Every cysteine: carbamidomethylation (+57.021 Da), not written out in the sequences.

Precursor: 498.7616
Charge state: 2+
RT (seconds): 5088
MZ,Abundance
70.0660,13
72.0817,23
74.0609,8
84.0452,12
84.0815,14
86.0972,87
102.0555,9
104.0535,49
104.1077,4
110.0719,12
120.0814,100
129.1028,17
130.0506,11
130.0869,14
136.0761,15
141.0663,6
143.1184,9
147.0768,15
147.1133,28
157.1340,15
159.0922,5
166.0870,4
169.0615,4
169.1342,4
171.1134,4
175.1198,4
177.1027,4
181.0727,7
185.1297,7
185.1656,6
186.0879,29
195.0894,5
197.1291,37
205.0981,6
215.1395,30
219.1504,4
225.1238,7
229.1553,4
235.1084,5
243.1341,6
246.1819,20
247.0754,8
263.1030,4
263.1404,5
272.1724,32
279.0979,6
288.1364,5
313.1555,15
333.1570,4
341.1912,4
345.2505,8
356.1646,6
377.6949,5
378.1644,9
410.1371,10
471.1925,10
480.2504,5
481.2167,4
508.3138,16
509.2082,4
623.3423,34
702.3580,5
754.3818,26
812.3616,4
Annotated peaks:
- 72.0817: V immonium
- 84.0452: E-H2O immonium
- 84.0815: K-NH3 immonium
- 86.0972: L/I immonium
- 102.0555: a1
- 104.0535: M immonium
- 129.1028: y1-H2O
- 130.0869: y1-NH3
- 136.0761: Y immonium
- 147.1133: y1
- 215.1395: a2
- 225.1238: b2-H2O
- 229.1553: y2-NH3
- 243.1341: b2
- 246.1819: y2
- 247.0754: int(MD)
- 263.1404: int(YV)
- 279.0979: int(DY)
- 345.2505: y3
- 356.1646: b3-H2O
- 377.6949: y6 2+
- 378.1644: int(DYV)
- 410.1371: int(MDY)
- 471.1925: b4-H2O
- 508.3138: y4
- 509.2082: int(MDYV)
- 623.3423: y5
- 754.3818: y6
Peptide matches: {"ELMDYVVK": 0.99}
Modified residues: none; Calculated monoisotopic mass: 995.4998 Da; Error: +8.9 ppm; Explained intensity: 54%; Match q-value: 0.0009; Observed mass: 995.509 Da

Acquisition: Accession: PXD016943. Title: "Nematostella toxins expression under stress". The biological source of the sample is Nematostella vectensis. Sample conditions: material: whole polyps (3 females pooled); strain: North Carolina population; treatment: control (20 °C, normal conditions). The peptides come from proteins digested with trypsin. Spectra were recorded on Q Exactive using HCD fragmentation.